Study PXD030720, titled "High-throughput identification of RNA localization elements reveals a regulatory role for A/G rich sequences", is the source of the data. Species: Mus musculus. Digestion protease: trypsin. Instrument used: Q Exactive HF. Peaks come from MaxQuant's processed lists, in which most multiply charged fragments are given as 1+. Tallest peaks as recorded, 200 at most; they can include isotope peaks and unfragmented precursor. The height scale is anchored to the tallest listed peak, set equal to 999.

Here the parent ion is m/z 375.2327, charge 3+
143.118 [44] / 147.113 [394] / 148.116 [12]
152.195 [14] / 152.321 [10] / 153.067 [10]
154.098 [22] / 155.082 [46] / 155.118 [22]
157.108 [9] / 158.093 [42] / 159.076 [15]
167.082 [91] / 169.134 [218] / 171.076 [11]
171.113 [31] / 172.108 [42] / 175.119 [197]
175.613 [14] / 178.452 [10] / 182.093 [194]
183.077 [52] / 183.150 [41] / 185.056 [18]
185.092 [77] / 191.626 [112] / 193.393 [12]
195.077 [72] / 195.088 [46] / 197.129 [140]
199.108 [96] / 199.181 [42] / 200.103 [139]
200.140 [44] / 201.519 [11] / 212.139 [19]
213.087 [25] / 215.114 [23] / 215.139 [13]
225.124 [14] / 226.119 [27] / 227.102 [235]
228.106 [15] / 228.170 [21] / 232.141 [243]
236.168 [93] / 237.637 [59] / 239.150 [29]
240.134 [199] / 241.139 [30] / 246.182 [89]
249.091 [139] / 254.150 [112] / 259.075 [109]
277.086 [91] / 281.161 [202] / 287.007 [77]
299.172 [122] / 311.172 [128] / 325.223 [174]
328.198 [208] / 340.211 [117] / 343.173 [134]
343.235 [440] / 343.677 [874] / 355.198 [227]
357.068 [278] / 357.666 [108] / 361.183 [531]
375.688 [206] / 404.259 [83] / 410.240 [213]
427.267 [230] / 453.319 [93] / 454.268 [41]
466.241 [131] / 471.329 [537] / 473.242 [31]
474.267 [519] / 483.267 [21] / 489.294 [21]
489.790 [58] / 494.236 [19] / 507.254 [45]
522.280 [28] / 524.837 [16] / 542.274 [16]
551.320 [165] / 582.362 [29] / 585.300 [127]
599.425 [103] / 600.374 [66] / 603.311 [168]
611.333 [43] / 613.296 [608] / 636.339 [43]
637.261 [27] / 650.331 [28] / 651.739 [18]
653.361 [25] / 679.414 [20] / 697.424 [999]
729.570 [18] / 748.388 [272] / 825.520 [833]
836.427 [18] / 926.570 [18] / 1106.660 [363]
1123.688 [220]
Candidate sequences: {"KQAVPEKPVK": "almost certain, 99%"}
Modifications: none | Calculated mass: 1122.6761 Da | Precursor error: +0.2 ppm | Share of listed intensity explained: 37% | Bond coverage: 7 of 9 | Protein match: Activated RNA polymerase II transcriptional coactivator p15 (Sub1, P11031) | Protein positions: 29-38 | Measured neutral mass: 1122.676 Da
Fragment annotation: y1 +K at 147.113; y2 +V at 246.182; y3 +P at 343.235; y4 +K at 471.329; y4(2+) at 236.168; y5 +E at 600.374; y6 +P at 697.424; b3 +KQA at 328.198; b4 +V at 427.267; b6 +PE at 653.361; b9(2+) +KPV at 489.294; y2-H2O at 228.170; y3-H2O at 325.223; y4-H2O at 453.319; y5-H2O at 582.362; y6-H2O at 679.414; y6-H2O(2+) at 340.211; y9-NH3(2+) at 489.790; b2-H2O at 239.150; b2-NH3 at 240.134; b3-NH3 at 311.172; b4-NH3 at 410.240; b5-NH3(2+) at 254.150; b6-NH3 at 636.339; p at 1123.688; QAV internal at 299.172; PEK internal at 355.198; VPEK internal at 454.268; PEKPV internal at 551.320; y1 M+1 at 148.116; b2-NH3 M+1 at 241.139